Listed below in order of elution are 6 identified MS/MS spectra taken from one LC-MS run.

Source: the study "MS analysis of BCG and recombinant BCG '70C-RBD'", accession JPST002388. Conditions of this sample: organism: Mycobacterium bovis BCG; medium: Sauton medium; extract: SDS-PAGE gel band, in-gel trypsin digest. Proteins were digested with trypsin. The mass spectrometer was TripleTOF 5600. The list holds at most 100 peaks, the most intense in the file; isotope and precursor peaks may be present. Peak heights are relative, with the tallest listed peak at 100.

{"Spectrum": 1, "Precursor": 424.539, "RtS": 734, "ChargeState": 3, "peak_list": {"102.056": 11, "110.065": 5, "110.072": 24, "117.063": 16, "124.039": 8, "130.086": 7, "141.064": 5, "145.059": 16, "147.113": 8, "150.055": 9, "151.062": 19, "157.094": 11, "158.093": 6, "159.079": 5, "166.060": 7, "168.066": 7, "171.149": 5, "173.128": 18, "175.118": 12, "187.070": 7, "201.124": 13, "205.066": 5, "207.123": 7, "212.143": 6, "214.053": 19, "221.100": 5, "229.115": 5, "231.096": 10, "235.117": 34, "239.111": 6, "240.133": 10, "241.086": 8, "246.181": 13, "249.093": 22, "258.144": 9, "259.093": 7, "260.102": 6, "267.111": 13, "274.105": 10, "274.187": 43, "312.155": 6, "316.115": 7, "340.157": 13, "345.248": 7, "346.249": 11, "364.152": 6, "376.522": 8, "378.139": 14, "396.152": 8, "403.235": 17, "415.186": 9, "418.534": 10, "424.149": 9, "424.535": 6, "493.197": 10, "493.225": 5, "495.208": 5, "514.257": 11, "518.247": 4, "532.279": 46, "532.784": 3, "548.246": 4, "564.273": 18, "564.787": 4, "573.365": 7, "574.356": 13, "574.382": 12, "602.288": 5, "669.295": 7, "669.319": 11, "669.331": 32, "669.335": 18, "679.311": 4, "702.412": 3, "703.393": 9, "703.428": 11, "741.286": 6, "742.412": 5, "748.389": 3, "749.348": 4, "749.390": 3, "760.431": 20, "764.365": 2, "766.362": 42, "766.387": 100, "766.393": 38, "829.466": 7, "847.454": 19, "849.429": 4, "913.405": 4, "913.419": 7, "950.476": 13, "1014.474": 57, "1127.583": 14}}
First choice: GSITM[Oxidation]PHEEVR (very high)
Matched peaks: 175.118 y1, 274.187 y2, 403.235 y3, 532.279 y4, 669.331 y5, 766.387 y6, 913.419 y7, 1014.474 y8, 564.273 y9^2, 376.522 y9^3, 145.059 b2, 258.144 b3, 158.093 y1-17, 514.257 y4-18, 749.348 y6-17, 240.133 b3-18, 117.063 a2, 418.534 prec-18^3, 378.139 int(HEE-18), 396.152 int(HEE), 102.056 immonium E, 110.072 immonium H

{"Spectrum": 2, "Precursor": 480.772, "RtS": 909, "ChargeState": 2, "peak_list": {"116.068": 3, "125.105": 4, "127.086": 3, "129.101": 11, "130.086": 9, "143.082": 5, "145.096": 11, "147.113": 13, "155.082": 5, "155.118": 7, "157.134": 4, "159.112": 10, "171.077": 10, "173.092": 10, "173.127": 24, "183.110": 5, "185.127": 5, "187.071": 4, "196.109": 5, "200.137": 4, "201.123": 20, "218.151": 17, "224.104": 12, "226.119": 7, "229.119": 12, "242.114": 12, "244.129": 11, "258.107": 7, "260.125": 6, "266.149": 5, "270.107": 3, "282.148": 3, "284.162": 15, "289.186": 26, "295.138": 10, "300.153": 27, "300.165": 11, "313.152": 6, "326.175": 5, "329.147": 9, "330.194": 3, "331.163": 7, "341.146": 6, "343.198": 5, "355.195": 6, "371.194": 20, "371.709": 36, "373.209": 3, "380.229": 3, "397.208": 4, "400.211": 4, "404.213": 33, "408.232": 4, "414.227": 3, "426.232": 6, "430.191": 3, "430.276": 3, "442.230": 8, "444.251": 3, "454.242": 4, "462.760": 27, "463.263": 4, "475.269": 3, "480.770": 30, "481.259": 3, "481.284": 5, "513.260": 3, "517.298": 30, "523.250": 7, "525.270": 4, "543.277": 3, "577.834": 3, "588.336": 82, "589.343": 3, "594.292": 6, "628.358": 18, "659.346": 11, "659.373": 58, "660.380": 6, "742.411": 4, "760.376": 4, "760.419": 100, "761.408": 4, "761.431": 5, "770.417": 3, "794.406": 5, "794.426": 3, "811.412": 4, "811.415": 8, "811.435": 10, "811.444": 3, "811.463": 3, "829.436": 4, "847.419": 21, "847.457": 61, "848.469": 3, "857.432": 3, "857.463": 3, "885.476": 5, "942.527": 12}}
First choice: LSTAALDAAK (very high)
Matched peaks: 147.113 y1, 218.151 y2, 289.186 y3, 404.213 y4, 517.298 y5, 588.336 y6, 659.373 y7, 330.194 y7^2, 760.419 y8, 847.457 y9, 201.123 b2, 373.209 b4, 444.251 b5, 129.101 y1-18, 130.086 y1-17, 742.411 y8-18, 371.709 y8-18^2, 829.436 y9-18, 183.110 b2-18, 284.162 b3-18, 355.195 b4-18, 426.232 b5-18, 173.127 a2, 480.770 prec^2, 143.082 int(AA), 145.096 int(TA-28), 155.082 int(TA-18), 157.134 int(AL-28), 173.092 int(TA), 185.127 int(AL), 187.071 int(DA), 226.119 int(TAA-18), 229.119 int(LD), 242.114 int(STA-18), 244.129 int(TAA), 258.107 int(DAA), 260.125 int(STA), 331.163 int(STAA), 371.194 int(AALD), 589.343 y6 M+1, 660.380 y7 M+1

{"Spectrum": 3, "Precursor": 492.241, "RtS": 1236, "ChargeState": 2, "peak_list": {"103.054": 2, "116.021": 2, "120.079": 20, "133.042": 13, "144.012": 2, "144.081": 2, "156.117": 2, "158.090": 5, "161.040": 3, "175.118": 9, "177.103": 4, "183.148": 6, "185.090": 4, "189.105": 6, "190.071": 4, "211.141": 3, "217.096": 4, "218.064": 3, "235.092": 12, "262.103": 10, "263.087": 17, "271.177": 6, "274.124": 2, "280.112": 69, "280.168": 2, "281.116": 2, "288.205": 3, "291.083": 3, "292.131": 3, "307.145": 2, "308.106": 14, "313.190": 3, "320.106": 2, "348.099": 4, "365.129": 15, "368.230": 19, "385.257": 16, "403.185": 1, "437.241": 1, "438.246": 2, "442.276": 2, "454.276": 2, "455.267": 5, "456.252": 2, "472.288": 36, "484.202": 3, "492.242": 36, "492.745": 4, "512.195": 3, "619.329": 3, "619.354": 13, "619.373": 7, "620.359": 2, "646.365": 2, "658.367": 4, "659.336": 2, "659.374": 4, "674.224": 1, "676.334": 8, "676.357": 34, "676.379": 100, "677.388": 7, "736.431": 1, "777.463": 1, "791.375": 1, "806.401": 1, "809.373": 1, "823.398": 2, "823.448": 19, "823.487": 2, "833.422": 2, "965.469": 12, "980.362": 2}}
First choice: C[Carbamidomethyl]FGFSPLR (very high)
Matched peaks: 175.118 y1, 288.205 y2, 385.257 y3, 472.288 y4, 619.354 y5, 676.379 y6, 823.448 y7, 308.106 b2, 365.129 b3, 512.195 b4, 809.373 b7, 158.090 y1-17, 271.177 y2-17, 368.230 y3-17, 454.276 y4-18, 455.267 y4-17, 658.367 y6-18, 133.042 a1, 280.112 a2, 484.202 a4, 492.242 prec^2, 292.131 int(GFS), 120.079 immonium F, 281.116 a2 M+1, 492.745 prec^2 M+1, 620.359 y5 M+1, 659.374 y6-18 M+1, 677.388 y6 M+1

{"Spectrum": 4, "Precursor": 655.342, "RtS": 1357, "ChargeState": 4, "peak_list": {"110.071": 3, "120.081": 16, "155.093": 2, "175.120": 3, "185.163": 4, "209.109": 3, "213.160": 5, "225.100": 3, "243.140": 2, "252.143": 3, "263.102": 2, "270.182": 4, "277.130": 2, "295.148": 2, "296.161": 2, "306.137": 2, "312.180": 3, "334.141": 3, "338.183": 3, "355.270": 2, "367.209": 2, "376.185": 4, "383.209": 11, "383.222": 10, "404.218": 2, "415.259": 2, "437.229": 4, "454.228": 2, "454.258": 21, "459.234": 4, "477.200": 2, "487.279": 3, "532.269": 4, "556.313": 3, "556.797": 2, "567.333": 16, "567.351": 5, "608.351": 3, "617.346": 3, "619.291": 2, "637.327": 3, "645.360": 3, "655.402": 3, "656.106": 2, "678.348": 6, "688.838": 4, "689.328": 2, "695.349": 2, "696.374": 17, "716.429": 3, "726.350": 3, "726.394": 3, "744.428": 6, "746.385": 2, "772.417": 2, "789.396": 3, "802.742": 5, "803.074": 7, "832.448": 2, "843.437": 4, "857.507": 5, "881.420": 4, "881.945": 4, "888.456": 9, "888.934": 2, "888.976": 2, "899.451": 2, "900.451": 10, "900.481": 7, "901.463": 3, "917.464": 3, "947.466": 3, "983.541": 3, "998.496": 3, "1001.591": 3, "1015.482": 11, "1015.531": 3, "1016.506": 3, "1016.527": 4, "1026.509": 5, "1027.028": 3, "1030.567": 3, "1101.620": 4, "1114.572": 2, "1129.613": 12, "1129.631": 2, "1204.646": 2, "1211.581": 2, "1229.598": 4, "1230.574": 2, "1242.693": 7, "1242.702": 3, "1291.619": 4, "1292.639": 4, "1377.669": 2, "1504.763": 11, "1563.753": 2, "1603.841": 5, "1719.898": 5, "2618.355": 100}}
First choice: LVGLHSHIGSQIFDVDGFELAAHR (very high)
Matched peaks: 175.120 y1, 312.180 y2, 383.209 y3, 454.258 y4, 567.333 y5, 696.374 y6, 843.437 y7, 900.481 y8, 1015.482 y9, 1114.572 y10, 1229.598 y11, 688.838 y12^2, 881.420 y16^2, 802.742 y22^3, 213.160 b2, 270.182 b3, 744.428 b7, 857.507 b8, 1129.613 b11, 1242.693 b12, 1504.763 b14, 1603.841 b15, 888.456 b17^2, 1026.509 b19^2, 295.148 y2-17, 437.229 y4-17, 1211.581 y11-18, 726.394 b7-18, 983.541 b10-18, 556.313 b11-18^2, 556.797 b11-17^2, 185.163 a2, 1101.620 a11, 2618.355 prec, 225.100 int(HS), 263.102 int(FD), 334.141 int(GFE), 338.183 int(LHS), 376.185 int(IFD), 477.200 int(FDVD), 110.071 immonium H, 120.081 immonium F, 803.074 y22^3 M+1

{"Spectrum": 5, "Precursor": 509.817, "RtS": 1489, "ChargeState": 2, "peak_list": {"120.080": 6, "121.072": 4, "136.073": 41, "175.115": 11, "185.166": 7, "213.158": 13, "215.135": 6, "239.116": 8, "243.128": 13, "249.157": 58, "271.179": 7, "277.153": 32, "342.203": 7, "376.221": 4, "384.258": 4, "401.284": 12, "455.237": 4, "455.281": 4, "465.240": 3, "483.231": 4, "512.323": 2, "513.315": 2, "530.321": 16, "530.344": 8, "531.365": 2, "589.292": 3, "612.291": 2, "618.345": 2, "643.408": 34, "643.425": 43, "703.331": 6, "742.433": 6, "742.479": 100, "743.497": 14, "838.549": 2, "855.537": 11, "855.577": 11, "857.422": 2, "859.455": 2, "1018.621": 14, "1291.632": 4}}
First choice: YLVLELLR (very high)
Matched peaks: 175.115 y1, 401.284 y3, 530.321 y4, 643.408 y5, 742.479 y6, 277.153 b2, 376.221 b3, 618.345 b5, 271.179 y2-17, 384.258 y3-17, 249.157 a2, 1018.621 prec, 213.158 int(LV), 455.281 int(LVLE), 136.073 immonium Y

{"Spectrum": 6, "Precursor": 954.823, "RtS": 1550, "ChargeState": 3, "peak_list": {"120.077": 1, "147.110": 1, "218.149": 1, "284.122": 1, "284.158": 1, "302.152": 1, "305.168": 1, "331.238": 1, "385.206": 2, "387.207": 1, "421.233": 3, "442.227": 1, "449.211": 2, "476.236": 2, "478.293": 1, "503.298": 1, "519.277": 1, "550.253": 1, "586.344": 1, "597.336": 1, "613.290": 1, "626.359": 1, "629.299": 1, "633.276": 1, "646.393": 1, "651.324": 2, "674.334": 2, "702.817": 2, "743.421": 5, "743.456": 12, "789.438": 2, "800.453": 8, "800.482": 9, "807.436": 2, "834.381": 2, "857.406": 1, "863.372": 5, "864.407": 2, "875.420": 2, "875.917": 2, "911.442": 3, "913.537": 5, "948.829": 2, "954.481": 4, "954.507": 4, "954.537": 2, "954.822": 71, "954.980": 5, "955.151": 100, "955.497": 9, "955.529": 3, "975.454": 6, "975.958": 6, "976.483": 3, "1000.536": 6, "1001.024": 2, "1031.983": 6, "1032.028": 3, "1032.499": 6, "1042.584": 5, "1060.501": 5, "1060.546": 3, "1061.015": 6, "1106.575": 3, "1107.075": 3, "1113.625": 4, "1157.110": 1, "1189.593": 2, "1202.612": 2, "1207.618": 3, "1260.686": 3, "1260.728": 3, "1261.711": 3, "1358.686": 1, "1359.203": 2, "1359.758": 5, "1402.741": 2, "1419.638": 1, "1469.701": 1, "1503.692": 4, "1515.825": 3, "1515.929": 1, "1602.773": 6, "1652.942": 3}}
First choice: FPGFTTPDPSYHGVVFAELGPPAFALK (very high)
Matched peaks: 147.110 y1, 331.238 y3, 478.293 y4, 646.393 y6, 743.456 y7, 800.453 y8, 913.537 y9, 1042.584 y10, 1113.625 y11, 1260.686 y12, 1359.758 y13, 1652.942 y16, 1000.536 y19^2, 1106.575 y21^2, 1157.110 y22^2, 1207.618 y23^2, 302.152 b3, 449.211 b4, 651.324 b6, 702.817 b13^2, 1503.692 b14, 1602.773 b15, 875.420 b16^2, 975.454 b18^2, 1031.983 b19^2, 1060.501 b20^2, 1358.686 b26^2, 948.829 prec-18^3, 954.822 prec^3, 597.336 int(PPAFAL), 875.917 b16^2 M+1, 955.151 prec^3 M+1, 975.958 b18^2 M+1, 1107.075 y21^2 M+1